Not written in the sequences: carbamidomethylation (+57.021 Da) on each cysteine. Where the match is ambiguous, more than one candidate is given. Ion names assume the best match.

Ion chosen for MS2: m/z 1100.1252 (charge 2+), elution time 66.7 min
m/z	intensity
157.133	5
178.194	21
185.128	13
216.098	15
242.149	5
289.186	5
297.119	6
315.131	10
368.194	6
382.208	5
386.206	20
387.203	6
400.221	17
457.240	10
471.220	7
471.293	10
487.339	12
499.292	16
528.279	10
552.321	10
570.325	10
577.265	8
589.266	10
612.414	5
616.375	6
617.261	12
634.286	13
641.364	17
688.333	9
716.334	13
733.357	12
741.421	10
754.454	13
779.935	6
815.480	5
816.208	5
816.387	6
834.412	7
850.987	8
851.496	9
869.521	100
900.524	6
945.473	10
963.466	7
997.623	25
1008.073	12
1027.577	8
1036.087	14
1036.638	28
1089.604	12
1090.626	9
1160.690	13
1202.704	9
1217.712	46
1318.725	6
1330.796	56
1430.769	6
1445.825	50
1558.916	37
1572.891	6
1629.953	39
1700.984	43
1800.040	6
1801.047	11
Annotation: {"869.521": "y8", "1330.796": "y12", "1445.825": "y13", "1217.712": "y11", "1700.984": "y16", "1629.953": "y15", "1558.916": "y14", "997.623": "y9", "386.206": "internal-ASQV", "400.221": "b4", "641.364": "b7", "499.292": "b5", "216.098": "internal-SQ", "1160.690": "y10", "754.454": "b8", "185.128": "b2", "487.339": "y4", "1008.073": "y19^2+", "1801.047": "y17 isotope", "570.325": "b6", "471.293": "a5", "552.321": "b6-H2O", "851.496": "y16^2+ isotope", "850.987": "y16^2+", "1800.040": "y17", "900.524": "y17^2+", "616.375": "y5", "382.208": "b4-H2O", "815.480": "y15^2+", "157.133": "a2", "242.149": "internal-VAA"}
Best hit: IASQVAALDLGYKPGVEAIRK
Match confidence: 0.99
Close rivals: none close
Mods: none | Mass error: -2.9 ppm | Cleavages seen: 13 of 20 | Protein match: NADH-ubiquinone oxidoreductase 75 kDa subunit, mitochondrial (NDUFS1, P28331) | Organism: Homo sapiens

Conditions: The sample comes from Homo sapiens. Conditions of this sample: material: retinal pigment epithelium, organelle-enriched fraction; clinical group: early AMD (Minnesota Grading System stage 2). enzyme=trypsin. Acquired on Orbitrap Fusion Lumos.